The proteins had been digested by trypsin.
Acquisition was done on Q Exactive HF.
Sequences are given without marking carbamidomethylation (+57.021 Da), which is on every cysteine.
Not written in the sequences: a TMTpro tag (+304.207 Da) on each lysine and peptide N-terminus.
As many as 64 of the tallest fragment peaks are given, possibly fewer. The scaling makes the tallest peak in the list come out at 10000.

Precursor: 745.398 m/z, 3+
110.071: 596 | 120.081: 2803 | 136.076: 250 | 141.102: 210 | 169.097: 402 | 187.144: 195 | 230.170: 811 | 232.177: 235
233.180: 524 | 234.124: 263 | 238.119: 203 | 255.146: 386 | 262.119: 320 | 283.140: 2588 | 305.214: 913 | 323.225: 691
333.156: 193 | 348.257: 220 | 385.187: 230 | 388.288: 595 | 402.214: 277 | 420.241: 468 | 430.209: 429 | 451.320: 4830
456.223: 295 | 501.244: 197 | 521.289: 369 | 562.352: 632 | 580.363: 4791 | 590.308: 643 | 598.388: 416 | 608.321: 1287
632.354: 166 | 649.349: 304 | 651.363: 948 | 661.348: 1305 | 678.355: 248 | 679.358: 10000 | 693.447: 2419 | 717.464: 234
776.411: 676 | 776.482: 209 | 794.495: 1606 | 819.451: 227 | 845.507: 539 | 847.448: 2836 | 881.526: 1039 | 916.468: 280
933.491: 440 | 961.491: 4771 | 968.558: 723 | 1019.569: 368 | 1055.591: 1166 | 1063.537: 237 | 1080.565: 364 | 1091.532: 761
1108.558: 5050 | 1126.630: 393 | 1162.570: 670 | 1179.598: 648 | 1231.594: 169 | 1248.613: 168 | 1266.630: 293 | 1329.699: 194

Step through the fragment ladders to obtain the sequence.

Precursor neutral mass is 2233.172 Da (m/z 745.398, charge state 3+).

From a start of water plus a proton (19.018), the y ions read from the C-terminal end:
y1 451.320: +432.302 = K(+304.21)
y2 580.363: +129.043 = E
y3 693.447: +113.084 = L/I
y4 794.495: +101.048 = T
y5 881.526: +87.031 = S
y6 968.558: +87.032 = S
y7 1055.591: +87.033 = S
y8 1126.630: +71.039 = A
From the final y ion to the full peptide (MH+): 1107.55 = a gap of unknown composition

b-ion ladder, read starting at the N-terminus, from a single proton (1.007):
b1 420.241: +419.234 = D with the terminal +304.21
b2 521.289: +101.048 = T
b3 608.321: +87.032 = S
b4 679.358: +71.037 = A
b5 776.411: +97.053 = P
b6 847.448: +71.037 = A
b7 961.491: +114.043 = N
b8 1108.558: +147.067 = F
b9 1179.598: +71.040 = A
b10 1266.630: +87.032 = S

The match is the peptide DTSAPANFASSSTLEK. Its calculated mass is 2233.172 Da. Telling L from I takes more than these masses.

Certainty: 99%
Peak annotations: 120.081: imm F, 141.102: internal-AP-CO, 169.097: internal-AP, 234.124: internal-NF-CO, 262.119: internal-NF, 283.140: internal-PAN, 305.214: intact tag, 333.156: internal-ANF, 420.241: b1, 430.209: internal-PANF, 451.320: y1, 501.244: internal-PANFA, 521.289: b2, 562.352: y2-H2O, 580.363: y2, 590.308: b3-H2O, 608.321: b3, 651.363: a4, 661.348: b4-H2O, 679.358: b4, 693.447: y3, 776.411: b5, 776.482: y4-H2O, 794.495: y4, 819.451: a6, 847.448: b6, 881.526: y5, 933.491: a7, 961.491: b7, 968.558: y6, 1055.591: y7, 1080.565: a8, 1091.532: b8-NH3, 1108.558: b8, 1126.630: y8, 1162.570: b9-NH3, 1179.598: b9, 1248.613: b10-H2O, 1266.630: b10